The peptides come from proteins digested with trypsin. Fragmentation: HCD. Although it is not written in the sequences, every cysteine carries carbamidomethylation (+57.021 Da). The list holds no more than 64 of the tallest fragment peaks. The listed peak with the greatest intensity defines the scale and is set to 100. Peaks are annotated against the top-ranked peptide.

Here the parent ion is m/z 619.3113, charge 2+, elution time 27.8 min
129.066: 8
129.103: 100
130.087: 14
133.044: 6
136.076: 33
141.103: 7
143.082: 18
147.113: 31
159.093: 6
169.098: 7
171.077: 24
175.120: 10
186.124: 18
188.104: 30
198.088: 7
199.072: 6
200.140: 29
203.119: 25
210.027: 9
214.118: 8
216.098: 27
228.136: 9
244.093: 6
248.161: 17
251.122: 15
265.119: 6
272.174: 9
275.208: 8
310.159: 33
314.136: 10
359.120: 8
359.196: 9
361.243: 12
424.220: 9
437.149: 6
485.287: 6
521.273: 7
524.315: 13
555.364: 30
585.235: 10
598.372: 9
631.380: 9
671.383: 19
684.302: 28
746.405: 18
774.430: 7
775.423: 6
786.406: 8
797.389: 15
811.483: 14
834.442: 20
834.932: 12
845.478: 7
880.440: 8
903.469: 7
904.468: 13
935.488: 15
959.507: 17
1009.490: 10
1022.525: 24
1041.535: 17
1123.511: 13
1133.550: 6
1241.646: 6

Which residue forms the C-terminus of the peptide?
Lysine [K].

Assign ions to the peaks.
147.11 -> y1, 248.16 -> y2, 361.24 -> y3, 524.32 -> y4, 671.38 -> y5, 834.44 -> y6, 935.49 -> y7, 1022.53 -> y8, 216.10 -> b2, 129.10 -> y1-H2O, 130.09 -> y1-NH3, 198.09 -> b2-H2O, 199.07 -> b2-NH3, 188.10 -> a2, 136.08 -> immonium Y

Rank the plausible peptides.
  NTSTYFYLTK, secure